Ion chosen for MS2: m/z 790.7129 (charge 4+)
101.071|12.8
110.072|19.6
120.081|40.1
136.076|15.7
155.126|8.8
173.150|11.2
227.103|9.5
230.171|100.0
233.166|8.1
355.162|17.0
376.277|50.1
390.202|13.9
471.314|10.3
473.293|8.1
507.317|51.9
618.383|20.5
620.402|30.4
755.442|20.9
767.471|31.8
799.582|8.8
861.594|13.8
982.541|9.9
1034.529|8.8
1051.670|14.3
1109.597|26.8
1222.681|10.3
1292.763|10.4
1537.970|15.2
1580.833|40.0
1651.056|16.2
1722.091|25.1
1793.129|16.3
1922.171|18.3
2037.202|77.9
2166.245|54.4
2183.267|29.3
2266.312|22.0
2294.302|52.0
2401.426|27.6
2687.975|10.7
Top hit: (+229.16)-K(+229.16)LVHDK(+229.16)ELAAEDEQVFLMK(+229.16)
Reliability: near certain, 99%
PTMs: a TMT 6/10/11-plex tag on the N-terminus, a TMT 6/10/11-plex tag on K1, a TMT 6/10/11-plex tag on K6 and a TMT 6/10/11-plex tag on K19
Bonds covered: 14 of 18
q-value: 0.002
From protein: Cytoplasmic dynein 1 light intermediate chain 2 (DYNC1LI2, O43237)
Protein positions: 347-365
Species: Homo sapiens
Neutral mass: 3158.822 Da
Stretches of unproven order: K1-V3, H4-D5, K6-E7
Fragment annotation: y1 (376.277) | y2 (507.317) | y3 (620.402) | y4 (767.471) | b3 (799.582) | b5 (1051.670) | b7 (1537.970) | b8 (1651.056) | b9 (1722.091) | b10 (1793.129) | b11 (1922.171) | b12 (2037.202) | b13 (2166.245) | b14 (2294.302) | a14 (2266.312) | internal-DK(+229.16) (473.293) | imm(Q) (101.071) | imm(H) (110.072) | imm(F) (120.081) | cleaved tag (230.171)

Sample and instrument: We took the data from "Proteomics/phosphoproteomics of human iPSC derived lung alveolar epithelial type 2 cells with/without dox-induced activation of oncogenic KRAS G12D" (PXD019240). Material from Homo sapiens was analysed. Sample details: strain: iPSC line with NKX2-1 GFP and SFTPC tdTomato reporters; material: iPSC-derived alveolar epithelial type 2 cells; genotype: doxycycline-inducible KRAS G12D in AAVS1; extract: whole proteome; tmt mix: doxycycline vs vehicle. For digestion, trypsin was used. The peptides were measured on Q Exactive HF-X. Processing: isotope clusters collapsed and converted to charge 1; other peaks left as measured.